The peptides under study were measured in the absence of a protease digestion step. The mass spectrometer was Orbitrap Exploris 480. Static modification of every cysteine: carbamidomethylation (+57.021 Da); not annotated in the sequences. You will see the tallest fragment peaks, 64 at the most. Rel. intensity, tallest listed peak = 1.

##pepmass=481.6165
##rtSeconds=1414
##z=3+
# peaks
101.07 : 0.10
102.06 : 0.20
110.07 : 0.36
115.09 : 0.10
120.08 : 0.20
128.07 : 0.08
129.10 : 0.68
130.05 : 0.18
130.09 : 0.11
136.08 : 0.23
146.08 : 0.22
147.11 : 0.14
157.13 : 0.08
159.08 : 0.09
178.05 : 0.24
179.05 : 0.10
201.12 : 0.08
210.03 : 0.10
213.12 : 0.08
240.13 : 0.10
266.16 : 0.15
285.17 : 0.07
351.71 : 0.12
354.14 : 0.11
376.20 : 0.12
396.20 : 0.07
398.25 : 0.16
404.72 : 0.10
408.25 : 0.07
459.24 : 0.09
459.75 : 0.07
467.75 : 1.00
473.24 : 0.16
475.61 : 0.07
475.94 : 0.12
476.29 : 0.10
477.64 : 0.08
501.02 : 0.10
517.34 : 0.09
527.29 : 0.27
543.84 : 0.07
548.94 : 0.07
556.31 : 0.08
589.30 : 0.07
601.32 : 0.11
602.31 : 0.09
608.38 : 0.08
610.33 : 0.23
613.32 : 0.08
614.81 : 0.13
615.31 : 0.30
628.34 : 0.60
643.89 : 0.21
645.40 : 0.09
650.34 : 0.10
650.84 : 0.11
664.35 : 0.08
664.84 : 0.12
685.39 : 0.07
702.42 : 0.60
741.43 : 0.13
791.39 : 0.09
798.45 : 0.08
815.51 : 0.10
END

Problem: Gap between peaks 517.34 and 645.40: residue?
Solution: That is a gap of 128.06, so it matches glutamine (Q) (residue mass 128.06).

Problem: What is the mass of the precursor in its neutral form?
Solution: Computed: 1441.828 Da. Method: (m/z − 1.00728) × 3.

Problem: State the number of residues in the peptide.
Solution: The peptide is 12 residues long.

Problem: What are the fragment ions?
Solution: 101.07 = immonium Q, 102.06 = immonium E, 129.10 = y1-18, 130.09 = y1-17, 147.11 = y1, 285.17 = b2, 351.71 = y6^2, 398.25 = b3, 408.25 = y7^2, 475.61 = prec-18^3, 475.94 = prec-17^3, 517.34 = y4, 527.29 = b4, 610.33 = b5-18, 628.34 = b5, 645.40 = y5, 685.39 = y6-17, 702.42 = y6, 741.43 = b6, 798.45 = b7, 815.51 = y7

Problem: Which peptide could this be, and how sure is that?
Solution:
* RQLETLGQEKLK [secure, 99%]

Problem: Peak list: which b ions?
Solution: b2, b3, b4, b5, b6 and b7.

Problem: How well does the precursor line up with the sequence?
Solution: That is an error of +1.7 ppm, since the calculated m/z is 481.6157.

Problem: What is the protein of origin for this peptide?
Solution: Keratin, type II cytoskeletal 8 (KRT8, P05787), residues 149 to 160.